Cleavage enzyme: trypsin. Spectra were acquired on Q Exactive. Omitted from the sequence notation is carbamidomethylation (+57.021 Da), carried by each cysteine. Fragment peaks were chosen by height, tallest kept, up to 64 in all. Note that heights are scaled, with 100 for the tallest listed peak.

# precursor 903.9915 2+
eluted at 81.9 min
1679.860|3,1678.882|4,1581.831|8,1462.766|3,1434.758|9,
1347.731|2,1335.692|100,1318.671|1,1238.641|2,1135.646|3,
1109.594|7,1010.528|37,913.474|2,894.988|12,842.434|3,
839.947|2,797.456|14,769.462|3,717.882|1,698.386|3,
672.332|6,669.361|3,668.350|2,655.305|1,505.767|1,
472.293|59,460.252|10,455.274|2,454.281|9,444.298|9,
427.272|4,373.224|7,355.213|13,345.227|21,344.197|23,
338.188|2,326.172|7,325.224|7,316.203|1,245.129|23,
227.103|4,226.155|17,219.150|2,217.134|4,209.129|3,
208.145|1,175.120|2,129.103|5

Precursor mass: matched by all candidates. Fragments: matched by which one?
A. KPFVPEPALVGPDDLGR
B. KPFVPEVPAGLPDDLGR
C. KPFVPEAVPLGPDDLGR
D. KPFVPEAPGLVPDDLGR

The peptide is KPFVPEVPAGLPDDLGR (B). Matched ions (b and y): 20 for A, 25 for B, 21 for C and 20 for D.

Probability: 0.99
What each peak is:
1335.692	y13
472.293	b4
1010.528	y10
245.129	int(PF)
344.197	int(PFV)
345.227	y3
226.155	b2
797.456	b7
355.213	b3-H2O
894.988	p-H2O²⁺
460.252	y4
444.298	a4
1434.758	y14
454.281	b4-H2O
1581.831	y15
373.224	b3
1109.594	y11
326.172	int(VPE)
672.332	y6
1678.882	y16
227.103	int(PE)
217.134	int(PF-CO)
698.386	b6
769.462	a7
842.434	y8
209.129	b2-NH3
1135.646	b11
669.361	int(PFVPEV)
1462.766	b14
175.120	y1
1238.641	y12
839.947	y16²⁺
668.350	y13²⁺
1347.731	b13
913.474	y9
208.145	b2-H2O
717.882	y14²⁺
1318.671	y13-NH3
655.305	y6-NH3
505.767	y10²⁺